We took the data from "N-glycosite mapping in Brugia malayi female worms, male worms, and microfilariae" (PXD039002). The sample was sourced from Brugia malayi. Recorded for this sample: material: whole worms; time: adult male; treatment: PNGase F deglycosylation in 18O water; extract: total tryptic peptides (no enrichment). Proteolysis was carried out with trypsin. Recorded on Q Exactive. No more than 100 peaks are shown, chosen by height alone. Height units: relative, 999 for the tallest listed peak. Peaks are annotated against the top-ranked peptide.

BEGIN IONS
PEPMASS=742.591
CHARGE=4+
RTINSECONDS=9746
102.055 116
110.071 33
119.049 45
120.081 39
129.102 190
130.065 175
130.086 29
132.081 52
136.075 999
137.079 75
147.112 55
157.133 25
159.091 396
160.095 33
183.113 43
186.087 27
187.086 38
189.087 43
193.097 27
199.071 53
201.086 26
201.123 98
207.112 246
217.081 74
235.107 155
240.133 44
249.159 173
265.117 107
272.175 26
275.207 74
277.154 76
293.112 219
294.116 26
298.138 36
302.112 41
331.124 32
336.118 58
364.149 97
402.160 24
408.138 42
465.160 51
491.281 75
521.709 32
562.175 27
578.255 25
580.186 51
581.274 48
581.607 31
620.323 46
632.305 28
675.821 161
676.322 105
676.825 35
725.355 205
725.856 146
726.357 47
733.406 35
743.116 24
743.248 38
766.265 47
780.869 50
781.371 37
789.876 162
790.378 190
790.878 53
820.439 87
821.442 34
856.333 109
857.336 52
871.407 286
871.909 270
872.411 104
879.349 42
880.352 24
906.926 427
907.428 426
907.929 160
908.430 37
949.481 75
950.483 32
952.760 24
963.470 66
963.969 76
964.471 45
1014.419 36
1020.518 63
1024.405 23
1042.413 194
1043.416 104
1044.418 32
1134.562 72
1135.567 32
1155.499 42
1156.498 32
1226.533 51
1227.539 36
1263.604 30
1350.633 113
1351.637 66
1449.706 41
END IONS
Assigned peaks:
136.08 → immonium Y
906.93 → y16++
907.43 → y16++ isotope
159.09 → immonium W
871.41 → y15++
871.91 → y15++ isotope
207.11 → AY-CO internal
293.11 → YE internal
725.36 → y13++
1042.41 → b8+
129.10 → y1-H2O+
790.38 → y14++ isotope
249.16 → a2+
789.88 → y14++
675.82 → y12++
907.93 → y16++ 2nd isotope
235.11 → AY internal
725.86 → y13++ isotope
102.06 → immonium E
1350.63 → y12+
856.33 → b7+
265.12 → YE-CO internal
676.32 → y12++ isotope
872.41 → y15++ 2nd isotope
1043.42 → b8+ isotope
201.12 → SL internal
364.15 → AYE internal
820.44 → y7+
277.15 → b2+
963.97 → y17++ isotope
491.28 → y4+
949.48 → y8+
137.08 → immonium Y isotope
217.08 → SE internal
275.21 → y2+
1134.56 → y10+
963.47 → y17++
1351.64 → y12+ isotope
1020.52 → y9+
336.12 → YN[Deamidated]G internal
147.11 → y1+
199.07 → SE-H2O internal
790.88 → y14++ 2nd isotope
857.34 → b7+ isotope
465.16 → N[Deamidated]GYE internal
1226.53 → b10+
780.87 → y14-H2O++
581.27 → y15+++
726.36 → y13++ 2nd isotope
620.32 → y5+
964.47 → y17++ 2nd isotope
183.11 → SL-H2O internal
189.09 → SE-CO internal
1155.50 → b9+
408.14 → YED internal
1449.71 → y13+
302.11 → DW internal
781.37 → y14-H2O++ isotope
908.43 → y16++ 3rd isotope
1014.42 → a8+
1227.54 → b10+ isotope
733.41 → y6+
676.83 → y12++ 2nd isotope
821.44 → y7+ isotope
160.10 → immonium W isotope
1135.57 → y10+ isotope
1156.50 → b9+ isotope
1044.42 → b8+ 2nd isotope
950.48 → y8+ isotope
331.12 → SEN internal
581.61 → y15+++ isotope
1263.60 → y11+
130.09 → y1-NH3+
632.31 → y11++
186.09 → NA internal
294.12 → YE internal isotope
201.09 → AE internal
402.16 → SENA internal
1024.41 → b8-H2O+
Candidate: IYN[Deamidated]GYEDWIAYEVSENAESLESEKK
Conf.: 0.98
Calculated mass: 2966.3345 Da
Protein match: Bm5053 (Bm5053, A0A0H5SEQ6)
Species: Brugia malayi
Neutral mass: 2966.335 Da